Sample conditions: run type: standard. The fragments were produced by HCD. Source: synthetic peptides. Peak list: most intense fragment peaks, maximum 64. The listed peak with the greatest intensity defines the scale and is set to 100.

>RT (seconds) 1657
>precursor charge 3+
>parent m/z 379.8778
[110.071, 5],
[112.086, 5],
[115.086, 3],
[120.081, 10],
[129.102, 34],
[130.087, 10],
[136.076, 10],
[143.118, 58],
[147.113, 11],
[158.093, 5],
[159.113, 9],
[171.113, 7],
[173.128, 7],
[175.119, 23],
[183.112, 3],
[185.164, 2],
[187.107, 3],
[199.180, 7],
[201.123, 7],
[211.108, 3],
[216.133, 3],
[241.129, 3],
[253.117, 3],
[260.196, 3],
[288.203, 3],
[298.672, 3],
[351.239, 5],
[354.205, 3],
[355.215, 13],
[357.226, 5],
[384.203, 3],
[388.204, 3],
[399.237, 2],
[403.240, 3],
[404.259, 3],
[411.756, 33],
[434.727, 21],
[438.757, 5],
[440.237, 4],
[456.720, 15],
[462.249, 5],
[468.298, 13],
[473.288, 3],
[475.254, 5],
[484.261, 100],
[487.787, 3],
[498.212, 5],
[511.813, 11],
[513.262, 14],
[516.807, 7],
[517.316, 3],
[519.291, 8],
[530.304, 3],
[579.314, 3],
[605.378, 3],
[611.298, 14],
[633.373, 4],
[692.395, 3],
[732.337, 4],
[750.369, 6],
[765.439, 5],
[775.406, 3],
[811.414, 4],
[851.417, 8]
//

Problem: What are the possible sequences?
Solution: GIVTRLYC[Carbamidomethyl]R
Match probability: 99%
Also possible: n/a

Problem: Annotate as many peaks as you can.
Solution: 112.086 -> imm R-NH3; 136.076 -> imm Y; 143.118 -> a2; 158.093 -> y1-NH3; 171.113 -> b2; 173.128 -> int VT-CO; 175.119 -> y1; 183.112 -> int VT-H2O; 201.123 -> int VT; 357.226 -> int VTR; 384.203 -> y5++; 434.727 -> y6++; 475.254 -> y7-H2O++; 484.261 -> y7++; 498.212 -> y3; 611.298 -> y4; 750.369 -> y5-NH3; 851.417 -> y6-NH3

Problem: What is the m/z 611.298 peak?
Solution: That's y4 at m/z 611.298, in other words the last 4 residues (LYCR), charge 1+.

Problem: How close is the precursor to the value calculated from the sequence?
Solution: Calculated m/z: 379.8781; error: -0.8 ppm.

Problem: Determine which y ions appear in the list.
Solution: y1, y3, y4, y5, y6 and y7.